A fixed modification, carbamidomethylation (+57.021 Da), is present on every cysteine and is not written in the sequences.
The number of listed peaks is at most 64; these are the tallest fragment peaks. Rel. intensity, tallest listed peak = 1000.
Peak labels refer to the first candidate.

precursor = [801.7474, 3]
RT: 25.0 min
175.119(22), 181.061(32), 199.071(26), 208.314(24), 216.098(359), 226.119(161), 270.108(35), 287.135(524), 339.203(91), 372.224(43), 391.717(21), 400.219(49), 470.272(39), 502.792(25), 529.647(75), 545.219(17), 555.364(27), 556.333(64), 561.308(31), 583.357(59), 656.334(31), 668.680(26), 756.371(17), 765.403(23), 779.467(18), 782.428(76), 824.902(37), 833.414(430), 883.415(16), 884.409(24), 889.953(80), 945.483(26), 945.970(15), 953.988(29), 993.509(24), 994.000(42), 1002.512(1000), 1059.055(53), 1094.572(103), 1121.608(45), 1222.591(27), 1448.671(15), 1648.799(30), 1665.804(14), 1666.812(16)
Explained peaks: y1 +R = 175.12, y5 = 556.33, y7 +PE = 782.43, y7^2 = 391.72, y10 +PLE = 1121.61, y10^2 = 561.31, y14^2 = 756.37, y16^2 +PG = 833.41, y17^2 +L = 889.95, y18^2 +Q = 953.99, y19^2 +P = 1002.51, y20^2 +L = 1059.06, y21^2 +A = 1094.57, b2 +SQ = 216.10, b3 +A = 287.14, b4 +L = 400.22, y7-NH3 = 765.40, y16-NH3 = 1648.80, y16-NH3^2 = 824.90, y19-H2O^2 = 993.51, y19-NH3^2 = 994.00, b2-NH3 = 199.07, b3-NH3 = 270.11, a4 = 372.22, int. PQ = 226.12, int. LPQ = 339.20, int. PGSSSE = 545.22
Best match: SQALPQLPGSSSEPLEPEPGRAR
Chance of being right: 0.99
Chemical formula: C102H167N31O36
Theoretical neutral mass: 2402.2190 Da
Precursor error: +0.6 ppm
Backbone bonds with an ion: 11 of 22
Source protein: Prolyl hydroxylase EGLN2 (EGLN2, Q96KS0)
Observed mass: 2402.220 Da
Specificity: one end was not made by the enzyme
Stretches of unproven order: S1-Q2, P8-G9, S10-E13, P14-E16, P17-E18, P19-A22

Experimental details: The sample was obtained from Homo sapiens. The study seeks substrates of the prolyl hydroxylase EglN2 in triple negative breast cancer by trapping enzyme-substrate complexes with DMOG (plus hypoxia) treatment. GST-control or GST-EglN2 pull-downs from HIF-1α-depleted breast cancer cells, under normoxia or hypoxia + DMOG, were analysed by LC-MS/MS to find binding partners. Experimental condition: material: cell lysate GST pull-down; extract: GST affinity purification, tryptic peptides. The digest was prepared with trypsin. Instrument used: Q Exactive. Fragmentation used: HCD.